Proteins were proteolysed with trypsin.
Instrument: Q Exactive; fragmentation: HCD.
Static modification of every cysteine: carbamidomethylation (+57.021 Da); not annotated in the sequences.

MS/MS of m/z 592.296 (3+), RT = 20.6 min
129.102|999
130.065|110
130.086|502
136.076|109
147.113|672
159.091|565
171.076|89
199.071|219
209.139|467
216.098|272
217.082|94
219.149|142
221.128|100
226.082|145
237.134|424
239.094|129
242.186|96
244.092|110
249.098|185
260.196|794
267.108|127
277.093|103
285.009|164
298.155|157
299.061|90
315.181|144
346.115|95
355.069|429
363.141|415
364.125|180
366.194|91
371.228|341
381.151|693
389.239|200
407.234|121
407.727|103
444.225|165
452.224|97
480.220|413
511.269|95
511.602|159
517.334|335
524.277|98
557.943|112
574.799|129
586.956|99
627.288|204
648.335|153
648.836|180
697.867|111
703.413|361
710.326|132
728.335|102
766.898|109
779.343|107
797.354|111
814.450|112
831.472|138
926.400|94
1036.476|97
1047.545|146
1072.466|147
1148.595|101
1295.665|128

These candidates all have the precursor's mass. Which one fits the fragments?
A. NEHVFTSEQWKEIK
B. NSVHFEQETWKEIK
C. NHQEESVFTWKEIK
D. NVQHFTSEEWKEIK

A = NEHVFTSEQWKEIK. Matching b and y ions: 19 for A, 6 for B, 7 for C and 7 for D.

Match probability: 99%
Ion assignments: [(147.113, "y1"), (260.196, "y2"), (389.239, "y3"), (517.334, "y4"), (703.413, "y5"), (831.472, "y6"), (1047.545, "y8"), (524.277, "y8++"), (1148.595, "y9"), (574.799, "y9++"), (1295.665, "y10"), (648.335, "y10++"), (697.867, "y11++"), (511.269, "y12+++"), (244.092, "b2"), (381.151, "b3"), (480.220, "b4"), (627.288, "b5"), (728.335, "b6"), (1072.466, "b9"), (129.102, "y1-H2O"), (130.086, "y1-NH3"), (242.186, "y2-H2O"), (371.228, "y3-H2O"), (814.450, "y6-NH3"), (407.234, "y6-H2O++"), (407.727, "y6-NH3++"), (226.082, "b2-H2O"), (363.141, "b3-H2O"), (364.125, "b3-NH3"), (710.326, "b6-H2O"), (797.354, "b7-H2O"), (926.400, "b8-H2O"), (216.098, "a2"), (452.224, "a4"), (199.071, "int SE-H2O"), (209.139, "int HV-CO"), (217.082, "int SE"), (237.134, "int HV"), (249.098, "int EH-H2O"), (267.108, "int EH"), (315.181, "int WK"), (444.225, "int WKE"), (159.091, "Imm-W"), (511.602, "y12+++ isotope"), (648.836, "y10++ isotope")]